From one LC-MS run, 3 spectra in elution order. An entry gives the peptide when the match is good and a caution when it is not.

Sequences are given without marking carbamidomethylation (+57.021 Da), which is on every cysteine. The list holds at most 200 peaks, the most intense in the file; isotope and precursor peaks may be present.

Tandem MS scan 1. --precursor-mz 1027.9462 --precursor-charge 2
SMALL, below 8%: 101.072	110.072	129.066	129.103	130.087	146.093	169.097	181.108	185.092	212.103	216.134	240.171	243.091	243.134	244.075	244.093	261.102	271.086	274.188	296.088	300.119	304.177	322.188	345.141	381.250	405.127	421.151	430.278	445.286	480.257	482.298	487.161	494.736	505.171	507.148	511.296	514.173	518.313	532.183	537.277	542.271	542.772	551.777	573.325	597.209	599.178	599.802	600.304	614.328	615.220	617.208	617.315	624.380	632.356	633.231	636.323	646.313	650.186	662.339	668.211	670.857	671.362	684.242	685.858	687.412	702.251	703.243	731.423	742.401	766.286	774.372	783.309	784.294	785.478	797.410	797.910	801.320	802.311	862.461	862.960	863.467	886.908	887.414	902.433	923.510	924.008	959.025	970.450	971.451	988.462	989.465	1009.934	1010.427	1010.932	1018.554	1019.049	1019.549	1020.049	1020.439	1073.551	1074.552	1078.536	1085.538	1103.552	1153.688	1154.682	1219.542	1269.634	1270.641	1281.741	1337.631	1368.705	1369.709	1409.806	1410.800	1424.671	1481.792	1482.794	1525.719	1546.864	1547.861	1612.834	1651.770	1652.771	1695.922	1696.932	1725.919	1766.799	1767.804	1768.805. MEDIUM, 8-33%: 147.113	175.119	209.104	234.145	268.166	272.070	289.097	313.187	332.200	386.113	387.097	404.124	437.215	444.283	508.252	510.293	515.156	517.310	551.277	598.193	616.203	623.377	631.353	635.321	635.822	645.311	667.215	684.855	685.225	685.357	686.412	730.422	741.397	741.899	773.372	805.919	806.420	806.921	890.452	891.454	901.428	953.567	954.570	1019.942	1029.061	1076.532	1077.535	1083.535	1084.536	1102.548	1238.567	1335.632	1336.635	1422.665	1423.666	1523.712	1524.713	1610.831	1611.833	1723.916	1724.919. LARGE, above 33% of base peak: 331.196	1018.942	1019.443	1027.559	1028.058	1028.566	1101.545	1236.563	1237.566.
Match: QCN(+0.98)QTSVCWCVNSVGVR
Confidence: confident, 99%
Calculated monoisotopic mass: 2053.8768 Da; Error: +0.5 ppm
Peak annotations: a1 101.072, y1 175.119, internal N(+0.98)Q 244.093, a2 261.102, b2-H2O 271.086, b2-NH3 272.070, y2 274.188, b2 289.097, internal N(+0.98)QT 345.141, b3-H2O 386.113, b3-NH3 387.097, b3 404.124, b3 iso1 405.127, y4 430.278, y8-NH3^2+ 437.215, internal CN(+0.98)QT 505.171, internal CWC 507.148, b4-H2O 514.173, b4-NH3 515.156, y5 517.310, y5 iso1 518.313, b4 532.183, y6-NH3 614.328, b5-H2O 615.220, b5-NH3 616.203, b5-NH3 iso1 617.208, y6 631.353, y6 iso1 632.356, b5 633.231, b6-H2O 702.251, b6-NH3 703.243, y7 730.422, y7 iso1 731.423, b7-H2O 801.320, b7-NH3 802.311, y8 890.452, y8 iso1 891.454, prec-H2O^2+ 1018.942, prec-H2O^2+ iso1 1019.443, prec-H2O^2+ iso2 1019.942, prec-H2O^2+ iso3 1020.439, y9 1076.532, y9 iso1 1077.535, y9 iso2 1078.536, y10-NH3 1219.542, y10 1236.563, y10 iso1 1237.566, y10 iso2 1238.567, y11 1335.632, y11 iso1 1336.635, y11 iso2 1337.631, y12 1422.665, y12 iso1 1423.666, y12 iso2 1424.671, y13 1523.712, y13 iso1 1524.713, y13 iso2 1525.719, y14 1651.770, y14 iso1 1652.771, y15 1766.799, y15 iso1 1767.804, y15 iso2 1768.805
Looks chimeric with: HALDAHQQSIPAVLEIPSK (2+), giving y1 147.113, b2 209.104, y2 234.145, b3 322.188, y3 331.196, y4 444.283, b5 508.252, y5 573.325, b6 645.311, y6 686.412, b7 773.372, y7 785.478, b8 901.428, y9 953.567, b9 988.462, b10 1101.545, y11 1153.688, b12 1269.634, y12 1281.741, b13 1368.705, y13 1409.806, b14 1481.792, y14 1546.864, b15 1610.831, b16 1723.916

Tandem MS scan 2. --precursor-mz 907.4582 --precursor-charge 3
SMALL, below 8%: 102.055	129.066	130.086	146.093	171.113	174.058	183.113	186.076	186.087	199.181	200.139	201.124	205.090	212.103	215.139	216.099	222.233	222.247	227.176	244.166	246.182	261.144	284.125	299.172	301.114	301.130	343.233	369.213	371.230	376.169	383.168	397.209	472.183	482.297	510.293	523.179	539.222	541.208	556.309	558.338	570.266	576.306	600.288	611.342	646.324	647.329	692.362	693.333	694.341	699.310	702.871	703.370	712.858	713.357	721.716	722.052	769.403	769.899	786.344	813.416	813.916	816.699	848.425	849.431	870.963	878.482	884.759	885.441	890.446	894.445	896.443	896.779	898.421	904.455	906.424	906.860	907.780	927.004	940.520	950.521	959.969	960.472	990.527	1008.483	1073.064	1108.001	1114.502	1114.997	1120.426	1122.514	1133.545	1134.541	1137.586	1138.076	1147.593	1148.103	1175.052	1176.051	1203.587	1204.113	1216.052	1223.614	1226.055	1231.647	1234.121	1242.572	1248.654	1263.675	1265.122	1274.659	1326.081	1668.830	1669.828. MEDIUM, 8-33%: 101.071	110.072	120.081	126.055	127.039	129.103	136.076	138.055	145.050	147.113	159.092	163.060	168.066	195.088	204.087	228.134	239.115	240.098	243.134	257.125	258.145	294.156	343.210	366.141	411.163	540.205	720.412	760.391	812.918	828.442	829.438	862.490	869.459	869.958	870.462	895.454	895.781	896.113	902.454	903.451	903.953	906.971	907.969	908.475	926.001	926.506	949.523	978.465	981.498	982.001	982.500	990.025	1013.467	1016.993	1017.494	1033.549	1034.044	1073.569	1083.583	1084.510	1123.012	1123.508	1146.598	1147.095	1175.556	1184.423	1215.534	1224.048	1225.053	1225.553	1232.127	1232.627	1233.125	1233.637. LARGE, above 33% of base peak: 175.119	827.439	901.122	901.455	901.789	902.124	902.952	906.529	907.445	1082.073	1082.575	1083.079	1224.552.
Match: QQGNEPSQILSLTGDRVPLHCVDR via the M+1 peak
Confidence: probable, 90%
Calculated monoisotopic mass: 2718.3508 Da
Peak annotations: a1 101.071, imm(E) 102.055, imm(H) 110.072, y1 175.119, b2-H2O 239.115, b2-NH3 240.098, b2 257.125, internal GNE 301.114, b4-NH3 411.163, b5-H2O 539.222, b5-NH3 540.205, b5-NH3 iso1 541.208, y9^2+ 576.306, y12^2+ 712.858, y12^2+ iso1 713.357, y13-H2O^2+ 760.391, y13^2+ 769.403, y13^2+ iso1 769.899, y14^2+ 812.918, y14^2+ iso1 813.416, y14^2+ iso2 813.916, y15^2+ 869.459, y15^2+ iso1 869.958, y15^2+ iso2 870.462, y15^2+ iso3 870.963, prec-H2O^3+ 901.122, prec-H2O^3+ iso1 901.455, prec-H2O^3+ iso2 901.789, prec-H2O^3+ iso3 902.124, y16^2+ 926.001, y16^2+ iso1 926.506, y16^2+ iso2 927.004, y17^2+ 990.025, y17^2+ iso1 990.527, y18^2+ 1033.549, y18^2+ iso1 1034.044, y19-H2O^2+ 1073.064, y19-NH3^2+ 1073.569, y19^2+ 1082.073, y19^2+ iso1 1082.575, y19^2+ iso2 1083.079, y19^2+ iso3 1083.583, y20-H2O^2+ 1137.586, y20^2+ 1146.598, y20^2+ iso1 1147.095, y20^2+ iso2 1147.593, y20^2+ iso3 1148.103, y22-NH3^2+ 1223.614, y22^2+ 1232.127, y22^2+ iso1 1232.627, y22^2+ iso2 1233.125, y22^2+ iso3 1233.637

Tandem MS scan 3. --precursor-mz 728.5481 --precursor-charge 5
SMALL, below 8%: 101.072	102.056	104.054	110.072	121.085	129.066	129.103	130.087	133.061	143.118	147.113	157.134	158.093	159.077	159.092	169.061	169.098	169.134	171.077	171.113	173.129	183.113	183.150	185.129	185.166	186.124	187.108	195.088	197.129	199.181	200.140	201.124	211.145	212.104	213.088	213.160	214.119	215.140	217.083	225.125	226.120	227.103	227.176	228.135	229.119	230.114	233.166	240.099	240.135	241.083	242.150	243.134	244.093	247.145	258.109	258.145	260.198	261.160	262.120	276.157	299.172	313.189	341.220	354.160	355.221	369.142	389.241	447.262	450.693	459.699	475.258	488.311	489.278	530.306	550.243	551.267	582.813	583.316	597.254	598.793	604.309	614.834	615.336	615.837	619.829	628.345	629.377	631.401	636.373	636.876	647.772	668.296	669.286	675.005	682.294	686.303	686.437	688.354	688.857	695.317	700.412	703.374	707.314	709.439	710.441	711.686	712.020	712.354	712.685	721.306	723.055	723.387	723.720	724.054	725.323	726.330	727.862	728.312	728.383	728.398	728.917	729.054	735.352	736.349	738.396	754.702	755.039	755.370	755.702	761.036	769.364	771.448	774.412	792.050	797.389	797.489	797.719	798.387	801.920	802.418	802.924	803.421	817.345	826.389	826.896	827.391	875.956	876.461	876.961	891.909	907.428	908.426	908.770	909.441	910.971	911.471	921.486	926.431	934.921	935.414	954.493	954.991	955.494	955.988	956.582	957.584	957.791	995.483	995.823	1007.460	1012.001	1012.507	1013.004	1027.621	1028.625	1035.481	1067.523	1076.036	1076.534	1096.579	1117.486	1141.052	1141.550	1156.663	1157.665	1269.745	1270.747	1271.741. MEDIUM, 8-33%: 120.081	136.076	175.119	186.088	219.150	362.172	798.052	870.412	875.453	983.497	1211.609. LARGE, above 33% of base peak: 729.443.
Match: QEELDAMTQALQEQDSAFGAVHAQMHAAVGQLGR via the M+1 peak
Confidence: likely, 80%
Not ruled out: QEELDAMTQALQEQ(+0.98)DSAFGAVHAQMHAAVGQLGR, unlikely, 5%
Peak annotations under the best match: a1 101.072, imm(E) 102.056, imm(M) 104.054, imm(H) 110.072, imm(F) 120.081, imm(F) iso1 121.085, y1-NH3 158.093, y1 175.119, internal GAV 228.135, a2 230.114, b2-H2O 240.099, b2-NH3 241.083, internal AAV 242.150, b2 258.109, internal GQL 299.172, internal QAL 313.189, b3-H2O 369.142, y5 530.306, b5-H2O 597.254, y12^2+ 619.829, y6 629.377, b6-H2O 668.296, y20^3+ 675.005, b6 686.303, y13^2+ 688.354, y13^2+ iso1 688.857, y7 700.412, y8 771.448, y16^2+ 801.920, y16^2+ iso1 802.418, y16^2+ iso2 802.924, y16^2+ iso3 803.421, b7 817.345, y17^2+ 875.453, y17^2+ iso1 875.956, y17^2+ iso2 876.461, y17^2+ iso3 876.961, y18^2+ 910.971, y18^2+ iso1 911.471, y19^2+ 954.493, y19^2+ iso1 954.991, y19^2+ iso2 955.494, y19^2+ iso3 955.988, y20^2+ 1012.001, y20^2+ iso1 1012.507, y20^2+ iso2 1013.004, y21-NH3^2+ 1067.523, y21^2+ 1076.036, y21^2+ iso1 1076.534, b10 1117.486

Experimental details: The sample under study is from Homo sapiens. Sample details: material: bladder tissue; method: LC-MS/MS, Q Exactive HF. The peptides come from proteins digested with trypsin. Which fragmentation method? HCD.